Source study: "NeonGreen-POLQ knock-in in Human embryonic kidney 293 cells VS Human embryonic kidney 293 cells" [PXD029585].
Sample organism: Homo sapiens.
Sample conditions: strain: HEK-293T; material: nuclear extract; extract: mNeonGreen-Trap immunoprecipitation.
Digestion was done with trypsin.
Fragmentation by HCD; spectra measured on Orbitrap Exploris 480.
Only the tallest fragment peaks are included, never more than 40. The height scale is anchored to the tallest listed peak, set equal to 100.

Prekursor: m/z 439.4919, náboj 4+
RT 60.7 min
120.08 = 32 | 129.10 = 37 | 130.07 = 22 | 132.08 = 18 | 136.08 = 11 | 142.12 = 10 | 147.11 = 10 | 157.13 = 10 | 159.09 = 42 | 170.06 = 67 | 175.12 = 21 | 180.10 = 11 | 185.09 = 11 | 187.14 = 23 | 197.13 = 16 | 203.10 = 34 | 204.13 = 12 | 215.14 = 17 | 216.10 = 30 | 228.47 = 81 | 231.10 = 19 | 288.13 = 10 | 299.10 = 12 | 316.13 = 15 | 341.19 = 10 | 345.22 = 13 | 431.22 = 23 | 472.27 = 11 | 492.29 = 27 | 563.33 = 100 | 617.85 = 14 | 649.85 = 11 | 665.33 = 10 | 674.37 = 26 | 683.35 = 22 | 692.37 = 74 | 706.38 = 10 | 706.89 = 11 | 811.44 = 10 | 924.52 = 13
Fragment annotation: 147.11 is y1 | 204.13 is y2 | 341.19 is y3 | 683.35 is y6 | 811.44 is y7 | 924.52 is y8 | 649.85 is y11++ | 706.38 is y12++ | 215.14 is b2 | 129.10 is y1-H2O | 665.33 is y6-H2O | 617.85 is y11-CH4SO++ | 197.13 is b2-H2O | 187.14 is a2
Top hit: ITELM(+15.99)QVLKDLNHGK [near certain]
Chemical formula: C76H131N21O24S | Protein match: ATP-binding cassette sub-family D member 3 (ABCD3, P28288) | Position in protein: 391-405 | Taxon: Homo sapiens | Precursor neutral mass: 1753.938 Da | Residues the ladder does not order: I1-T2, M5-V7, D10-N12
Looks chimeric with: WEAFGLR (2+), giving 175.12 is y1 | 316.13 is b2 | 345.22 is y3 | 492.29 is y4 | 563.33 is y5 | 692.37 is y6